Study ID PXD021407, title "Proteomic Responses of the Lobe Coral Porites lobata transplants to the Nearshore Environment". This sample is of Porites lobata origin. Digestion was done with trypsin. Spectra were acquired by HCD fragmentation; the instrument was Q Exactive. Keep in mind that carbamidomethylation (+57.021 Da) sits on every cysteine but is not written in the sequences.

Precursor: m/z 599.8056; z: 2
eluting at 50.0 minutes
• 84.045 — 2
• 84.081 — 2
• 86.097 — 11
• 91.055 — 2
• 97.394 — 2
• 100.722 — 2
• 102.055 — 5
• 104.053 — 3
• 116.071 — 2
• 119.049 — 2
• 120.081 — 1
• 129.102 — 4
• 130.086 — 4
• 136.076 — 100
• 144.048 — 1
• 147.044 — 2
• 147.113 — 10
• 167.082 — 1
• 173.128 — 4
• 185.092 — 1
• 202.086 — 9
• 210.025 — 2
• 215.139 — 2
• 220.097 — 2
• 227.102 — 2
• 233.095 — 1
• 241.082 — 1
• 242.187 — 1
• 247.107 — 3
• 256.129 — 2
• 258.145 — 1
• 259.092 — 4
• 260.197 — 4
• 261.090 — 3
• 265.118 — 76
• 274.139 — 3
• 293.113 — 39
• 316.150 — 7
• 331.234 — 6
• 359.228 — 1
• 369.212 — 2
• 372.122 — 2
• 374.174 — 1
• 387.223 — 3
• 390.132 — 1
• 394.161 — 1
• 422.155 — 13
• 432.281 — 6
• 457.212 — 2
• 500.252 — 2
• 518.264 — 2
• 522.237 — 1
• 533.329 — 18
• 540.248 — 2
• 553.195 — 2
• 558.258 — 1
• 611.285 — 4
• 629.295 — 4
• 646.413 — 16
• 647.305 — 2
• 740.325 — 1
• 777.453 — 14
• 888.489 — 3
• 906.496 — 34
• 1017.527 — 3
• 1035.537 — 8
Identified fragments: 84.045 = imm. E-H2O; 84.081 = imm. K-NH3; 86.097 = imm. L/I; 102.055 = imm. E; 104.053 = imm. M; 129.102 = y_1-H2O; 130.086 = y_1-NH3; 136.076 = imm. Y; 147.113 = y_1; 215.139 = IT internal; 233.095 = EM-CO internal; 241.082 = EE-H2O internal; 242.187 = y_2-H2O; 256.129 = TTA-H2O internal; 259.092 = EE internal; 260.197 = y_2; 261.090 = EM internal; 265.118 = a_2; 274.139 = TTA internal; 293.113 = b_2; 331.234 = y_3; 372.122 = EEM-H2O internal; 374.174 = EMI internal; 387.223 = ITTA internal; 390.132 = EEM internal; 394.161 = a_3; 422.155 = b_3; 432.281 = y_4; 533.329 = y_5; 553.195 = b_4; 646.413 = y_6; 777.453 = y_7; 888.489 = y_8-H2O; 906.496 = y_8; 1017.527 = y_9-H2O; 1035.537 = y_9
Suggested sequence: YEEMITTAIK, probability 0.99
Calculated mass: 1197.5951 Da
Precursor error: +1.3 ppm
Share of listed intensity explained: 85%
Cleavages seen: 9 of 9
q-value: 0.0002
Protein match: H15 domain-containing protein (PLOB_00010198, A0ABN8QVG7)
Position in protein: 25-34
Species: Porites lobata
Measured neutral mass: 1197.597 Da
Order not shown by the fragments: none